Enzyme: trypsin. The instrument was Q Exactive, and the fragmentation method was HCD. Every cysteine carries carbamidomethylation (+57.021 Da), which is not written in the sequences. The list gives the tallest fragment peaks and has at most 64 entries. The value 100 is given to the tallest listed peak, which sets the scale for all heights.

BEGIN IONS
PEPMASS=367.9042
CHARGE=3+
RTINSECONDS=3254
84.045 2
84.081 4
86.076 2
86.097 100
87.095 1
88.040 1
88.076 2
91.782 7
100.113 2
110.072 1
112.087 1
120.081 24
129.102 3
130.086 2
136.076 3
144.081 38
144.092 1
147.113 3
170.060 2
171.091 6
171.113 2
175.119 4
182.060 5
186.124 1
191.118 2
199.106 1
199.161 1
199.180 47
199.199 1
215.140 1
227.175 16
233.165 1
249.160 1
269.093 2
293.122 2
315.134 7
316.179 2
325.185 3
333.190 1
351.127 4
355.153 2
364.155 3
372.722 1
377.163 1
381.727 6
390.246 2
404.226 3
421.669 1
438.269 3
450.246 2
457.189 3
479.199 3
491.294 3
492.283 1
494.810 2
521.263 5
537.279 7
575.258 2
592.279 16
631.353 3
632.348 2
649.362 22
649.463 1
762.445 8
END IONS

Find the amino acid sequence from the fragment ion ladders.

With m/z 367.9042 and charge 3+, the precursor has a neutral mass of 1100.691 Da.

y-ion ladder, read starting at the C-terminus, from H2O plus a proton (19.018):
y1 147.113: +128.095 = K
y3 390.246: +243.133 = a gap that could be D + K, or R + S
y4 491.294: +101.048 = T
y6 649.362: +158.068 = a gap that could be A + S, or G + T
y7 762.445: +113.083 = L/I
Remaining mass between the last y ion and MH+: 339.25 = unidentified residues

Reading, N- to C-terminus: <gap 339.25>L<gap 158.068>T<gap 243.133>K (unresolved stretches are given as masses). Mass does not tell L from I, so L stands for either.

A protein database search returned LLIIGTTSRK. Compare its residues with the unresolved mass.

LLI weighs 339.252, for the gap of 339.25.
GT weighs 158.069, for the gap of 158.068.
SR weighs 243.133, for the gap of 243.133.
The peptide's calculated mass is 1100.692 Da.

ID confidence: 0.99
Identified fragments:
immonium L/I	86.10
a(2)	199.18
y(6)	649.36
b(2)	227.18
y(7)	762.45
y(7)²⁺	381.73
immonium K-NH3	84.08
y(1)-H2O	129.10
y(6)-H2O	631.35
y(8)²⁺	438.27
y(4)	491.29
y(6)²⁺	325.19
y(1)	147.11
y(1)-NH3	130.09
y(6)-H2O²⁺	316.18
int(IG)	171.11
y(9)²⁺	494.81
y(3)	390.25
y(7)-H2O²⁺	372.72
immonium R-NH3	112.09